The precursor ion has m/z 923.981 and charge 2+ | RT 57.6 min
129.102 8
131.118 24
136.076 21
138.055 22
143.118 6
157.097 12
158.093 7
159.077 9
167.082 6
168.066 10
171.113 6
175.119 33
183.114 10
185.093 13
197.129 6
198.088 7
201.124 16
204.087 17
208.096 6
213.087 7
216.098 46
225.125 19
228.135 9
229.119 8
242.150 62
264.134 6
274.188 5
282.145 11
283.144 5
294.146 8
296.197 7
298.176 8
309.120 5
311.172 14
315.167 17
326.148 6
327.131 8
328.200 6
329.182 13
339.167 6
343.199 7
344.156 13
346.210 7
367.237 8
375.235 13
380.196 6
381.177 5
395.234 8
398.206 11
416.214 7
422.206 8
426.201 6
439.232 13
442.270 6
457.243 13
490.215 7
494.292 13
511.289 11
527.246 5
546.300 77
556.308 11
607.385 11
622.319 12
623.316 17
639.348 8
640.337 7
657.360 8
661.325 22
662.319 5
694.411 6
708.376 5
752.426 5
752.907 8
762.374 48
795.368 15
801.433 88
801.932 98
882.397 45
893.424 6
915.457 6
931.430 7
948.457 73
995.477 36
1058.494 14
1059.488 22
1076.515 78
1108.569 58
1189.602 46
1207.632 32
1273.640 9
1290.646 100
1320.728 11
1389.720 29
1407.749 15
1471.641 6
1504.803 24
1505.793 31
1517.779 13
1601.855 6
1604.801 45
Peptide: SASPPSLVLISGDEVYGR
Chance of being right: 99%
Mods: none
Calculated mass: 1845.9472 Da
Explained intensity: 32%
Bonds covered: 12 of 17
Observed mass: 1845.947 Da
Order not shown by the fragments: S1-A2, G12-D13, E14-G17
Matched peaks:
* 136.076 = Imm-Y
* 158.093 = y(1)-NH3+
* 159.077 = b(2)+
* 175.119 = y(1)+
* 264.134 = internal SPP-H2O
* 282.145 = internal SPP
* 298.176 = internal PSL
* 422.206 = b(5)-H2O+
* 527.246 = b(6)+
* 607.385 = internal PPSLVL
* 622.319 = b(7)-H2O+
* 623.316 = y(5)+
* 640.337 = b(7)+
* 752.907 = y(14)++
* 795.368 = y(7)+
* 801.433 = y(15)++
* 801.932 = y(15)++ 13C
* 882.397 = y(8)+
* 995.477 = y(9)+
* 1108.569 = y(10)+
* 1207.632 = y(11)+
* 1320.728 = y(12)+
* 1407.749 = y(13)+
* 1504.803 = y(14)+
* 1601.855 = y(15)+
Further peaks fit a co-eluting peptide: LQSQVTLQWTDGNTVR, charge 2, m/z 923.48; its peaks: b(2)+ 242.150, y(2)+ 274.188, b(3)+ 329.182, y(3)+ 375.235, b(4)+ 457.243, y(5)+ 546.300, b(5)+ 556.308, b(6)+ 657.360, y(6)+ 661.325, y(7)+ 762.374, y(8)+ 948.457, y(9)+ 1076.515, y(10)+ 1189.602, y(11)+ 1290.646, y(12)+ 1389.720, y(13)+ 1517.779, y(14)+ 1604.801

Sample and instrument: Proteins were digested with trypsin. MS2 fragmentation method: HCD.